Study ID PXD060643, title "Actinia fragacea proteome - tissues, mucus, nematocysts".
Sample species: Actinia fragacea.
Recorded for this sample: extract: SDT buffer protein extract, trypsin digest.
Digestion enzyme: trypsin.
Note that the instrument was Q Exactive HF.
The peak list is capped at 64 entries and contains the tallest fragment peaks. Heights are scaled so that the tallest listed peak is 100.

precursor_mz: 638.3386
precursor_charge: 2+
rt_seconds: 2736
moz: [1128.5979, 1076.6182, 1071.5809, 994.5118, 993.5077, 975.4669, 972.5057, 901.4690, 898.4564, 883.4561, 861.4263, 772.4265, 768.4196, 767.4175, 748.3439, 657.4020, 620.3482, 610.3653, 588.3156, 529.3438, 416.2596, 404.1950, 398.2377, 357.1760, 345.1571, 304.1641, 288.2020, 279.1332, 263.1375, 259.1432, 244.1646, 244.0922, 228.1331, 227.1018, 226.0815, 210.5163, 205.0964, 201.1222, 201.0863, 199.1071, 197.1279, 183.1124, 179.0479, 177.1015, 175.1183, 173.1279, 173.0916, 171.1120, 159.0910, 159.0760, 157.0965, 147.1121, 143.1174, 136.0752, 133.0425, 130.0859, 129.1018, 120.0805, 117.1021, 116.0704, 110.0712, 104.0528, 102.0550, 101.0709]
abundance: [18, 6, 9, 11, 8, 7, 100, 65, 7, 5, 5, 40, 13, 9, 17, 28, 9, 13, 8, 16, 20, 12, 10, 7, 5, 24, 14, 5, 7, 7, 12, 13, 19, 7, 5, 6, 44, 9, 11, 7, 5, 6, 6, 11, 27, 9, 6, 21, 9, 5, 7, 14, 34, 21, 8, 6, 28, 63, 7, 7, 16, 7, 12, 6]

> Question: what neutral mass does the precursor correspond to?
The value is 1274.663 Da, the product of (m/z − 1.00728) and 2.

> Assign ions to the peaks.
Imm-Q	101.0709
Imm-E	102.0550
Imm-F	120.0805
int GV-CO	129.1018
int VA-CO	143.1174
int GV	157.0965
int VA	171.1120
int AE-CO	173.0916
y1	175.1183
a2	177.1015
int AE	201.0863
b2	205.0964
int GVA	228.1331
int DQ	244.0922
y2	288.2020
b3	304.1641
int DQI	357.1760
y3	416.2596
y4	529.3438
y5	657.4020
y6	772.4265
y7-H2O	883.4561
y7	901.4690
y8	972.5057
y9	1071.5809
y10	1128.5979

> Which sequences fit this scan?
FGVAEDQIQLR, 99%

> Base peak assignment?
Assignment for m/z 972.5057: y8, i.e. the last 8 residues (AEDQIQLR), charge 1+.